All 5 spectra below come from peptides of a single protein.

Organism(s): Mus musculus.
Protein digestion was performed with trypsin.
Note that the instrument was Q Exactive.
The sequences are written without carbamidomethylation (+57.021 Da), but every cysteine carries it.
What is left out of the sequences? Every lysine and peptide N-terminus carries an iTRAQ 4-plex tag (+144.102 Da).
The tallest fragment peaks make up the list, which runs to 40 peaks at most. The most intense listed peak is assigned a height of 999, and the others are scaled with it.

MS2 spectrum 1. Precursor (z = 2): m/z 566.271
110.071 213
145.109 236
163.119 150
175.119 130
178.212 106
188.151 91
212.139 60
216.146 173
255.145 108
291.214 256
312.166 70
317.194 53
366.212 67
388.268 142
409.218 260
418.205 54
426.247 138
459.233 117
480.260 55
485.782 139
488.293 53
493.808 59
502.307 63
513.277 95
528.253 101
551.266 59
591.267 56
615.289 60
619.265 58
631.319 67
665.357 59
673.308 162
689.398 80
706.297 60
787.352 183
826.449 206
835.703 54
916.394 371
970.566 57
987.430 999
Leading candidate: AENCSPGPR - 99%
Assignments: y1 175.119; y4 426.247; y5 513.277; y6 673.308; y7 787.352; y8 916.394; b1 216.146; b3 459.233; b4 619.265; b5 706.297; y2-NH3 255.145; y3-NH3 312.166; y4-NH3 409.218; a1 188.151; a2 317.194; a4 591.267; cleaved tag 145.109

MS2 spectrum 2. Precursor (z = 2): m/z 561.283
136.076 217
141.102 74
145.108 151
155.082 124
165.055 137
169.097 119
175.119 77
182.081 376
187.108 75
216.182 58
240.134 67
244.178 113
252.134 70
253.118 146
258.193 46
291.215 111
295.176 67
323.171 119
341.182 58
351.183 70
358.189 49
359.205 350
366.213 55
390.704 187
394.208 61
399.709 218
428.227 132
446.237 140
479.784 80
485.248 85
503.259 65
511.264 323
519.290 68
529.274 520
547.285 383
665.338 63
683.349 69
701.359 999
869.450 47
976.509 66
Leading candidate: VDSTPGPAAY - 99%
Assignments: y1 182.081; y2 253.118; b1 244.178; b2 359.205; b3 446.237; b4 547.285; b6 701.359; b8 869.450; b3-H2O 428.227; b4-H2O 529.274; b6-H2O 683.349; a1 216.182; a4 519.290; internal PA-CO 141.102; internal PG 155.082; internal PA 169.097; internal PAA 240.134; internal PGP 252.134; internal PGPA 323.171; internal PGPAA 394.208; immonium Y 136.076; cleaved tag 145.108

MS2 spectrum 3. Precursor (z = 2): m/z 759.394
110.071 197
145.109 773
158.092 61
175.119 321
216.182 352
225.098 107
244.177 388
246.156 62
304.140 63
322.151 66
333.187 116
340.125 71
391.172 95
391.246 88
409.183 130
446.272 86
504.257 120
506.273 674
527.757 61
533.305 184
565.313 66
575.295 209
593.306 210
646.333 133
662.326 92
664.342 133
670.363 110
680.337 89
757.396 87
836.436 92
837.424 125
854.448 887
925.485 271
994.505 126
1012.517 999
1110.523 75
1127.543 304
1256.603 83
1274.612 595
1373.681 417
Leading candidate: VFDSAPSHSISAR - 99%
Assignments: y1 175.119; y2 246.156; y3 333.187; y4 446.272; y5 533.305; y6 670.363; y7 757.396; y8 854.448; y9 925.485; y10 1012.517; y11 1127.543; y12 1274.612; b1 244.177; b2 391.246; b3 506.273; b4 593.306; b5 664.342; y1-NH3 158.092; y8-H2O 836.436; y8-NH3 837.424; y10-H2O 994.505; y11-NH3 1110.523; y12-H2O 1256.603; b4-H2O 575.295; b5-H2O 646.333; b9-H2O^2 527.757; a1 216.182; a4 565.313; internal SH 225.098; internal PSH-H2O 304.140; internal PSH 322.151; internal PSHS 409.183; immonium H 110.071; cleaved tag 145.109

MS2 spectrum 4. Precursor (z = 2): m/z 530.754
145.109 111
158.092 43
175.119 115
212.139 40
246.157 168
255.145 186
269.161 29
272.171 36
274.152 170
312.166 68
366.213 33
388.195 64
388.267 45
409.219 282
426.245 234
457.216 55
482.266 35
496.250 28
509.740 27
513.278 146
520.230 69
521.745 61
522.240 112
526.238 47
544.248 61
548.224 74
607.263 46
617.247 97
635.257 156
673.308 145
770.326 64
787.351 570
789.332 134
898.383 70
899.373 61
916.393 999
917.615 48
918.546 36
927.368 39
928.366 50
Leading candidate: ENCSPGPR - 99%
Assignments: y1 175.119; y2 272.171; y4 426.245; y5 513.278; y6 673.308; y7 787.351; b1 274.152; b2 388.195; b3 548.224; b4 635.257; b6 789.332; y1-NH3 158.092; y2-NH3 255.145; y3-NH3 312.166; y4-NH3 409.219; y5-NH3 496.250; y7-NH3 770.326; b4-H2O 617.247; a1 246.157; a3 520.230; a4 607.263; precursor-H2O^2 521.745; precursor-NH3^2 522.240; cleaved tag 145.109

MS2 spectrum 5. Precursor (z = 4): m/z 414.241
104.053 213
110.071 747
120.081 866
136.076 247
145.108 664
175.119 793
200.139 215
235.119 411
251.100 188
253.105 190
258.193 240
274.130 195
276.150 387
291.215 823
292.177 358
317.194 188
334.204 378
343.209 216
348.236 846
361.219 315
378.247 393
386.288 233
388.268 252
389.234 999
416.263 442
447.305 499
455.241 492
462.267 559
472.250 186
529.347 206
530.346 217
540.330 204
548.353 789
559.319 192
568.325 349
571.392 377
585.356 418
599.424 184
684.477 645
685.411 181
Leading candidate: MLPVVMGPHTVGK - 99%
Assignments: y1 291.215; y2 348.236; y3 447.305; y4 548.353; y5 685.411; y5^2 343.209; b1 276.150; b2 389.234; b4 585.356; y4-H2O 530.346; y5-H2O^2 334.204; internal PH 235.119; immonium M 104.053; immonium H 110.071; cleaved tag 145.108

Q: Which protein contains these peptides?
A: Ciliary microtubule associated protein 1A (Cimap1a, Q920N1).

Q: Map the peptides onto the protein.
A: AENCSPGPR (61-69), ENCSPGPR (62-69), VFDSAPSHSISAR (115-127), VDSTPGPAAY (133-142), MLPVVMGPHTVGK (143-155).

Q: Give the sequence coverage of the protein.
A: 45 of the 254 residues, or 18%.